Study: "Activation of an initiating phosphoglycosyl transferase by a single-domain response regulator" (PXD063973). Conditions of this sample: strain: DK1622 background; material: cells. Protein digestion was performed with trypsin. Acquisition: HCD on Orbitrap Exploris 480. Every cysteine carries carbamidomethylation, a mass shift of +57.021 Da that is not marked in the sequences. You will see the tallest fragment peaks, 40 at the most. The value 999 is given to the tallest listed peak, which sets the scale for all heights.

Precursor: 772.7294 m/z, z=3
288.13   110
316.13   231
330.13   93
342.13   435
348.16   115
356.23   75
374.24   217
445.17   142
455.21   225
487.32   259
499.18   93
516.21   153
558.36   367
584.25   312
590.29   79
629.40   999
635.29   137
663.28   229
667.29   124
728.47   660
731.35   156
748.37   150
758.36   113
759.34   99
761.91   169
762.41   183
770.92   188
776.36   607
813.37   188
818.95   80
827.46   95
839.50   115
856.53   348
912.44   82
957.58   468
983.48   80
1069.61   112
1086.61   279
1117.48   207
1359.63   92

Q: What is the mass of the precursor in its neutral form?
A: In daltons, 2315.166, from (m/z − 1.00728) × 3.

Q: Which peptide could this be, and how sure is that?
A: WEEAFLPDELETQVAALQVK (confidence 99%)

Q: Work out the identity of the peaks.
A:
* 288.13 = a2
* 316.13 = b2
* 330.13 = EEA internal
* 342.13 = PDE internal
* 348.16 = EAF internal
* 356.23 = y3-H2O
* 374.24 = y3
* 445.17 = b3
* 455.21 = LPDE internal
* 487.32 = y4
* 516.21 = b4
* 558.36 = y5
* 584.25 = PDELE internal
* 629.40 = y6
* 663.28 = b5
* 728.47 = y7
* 748.37 = a6
* 758.36 = b6-H2O
* 761.91 = y14-H2O²⁺
* 762.41 = y14-H2O²⁺+i
* 770.92 = y14²⁺
* 776.36 = b6
* 818.95 = y15-NH3²⁺
* 827.46 = y15²⁺
* 839.50 = y8-NH3
* 856.53 = y8
* 957.58 = y9
* 1086.61 = y10
* 1117.48 = b9

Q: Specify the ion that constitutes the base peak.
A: Identity of m/z 629.40: y6 - the last 6 residues (AALQVK), charge 1+.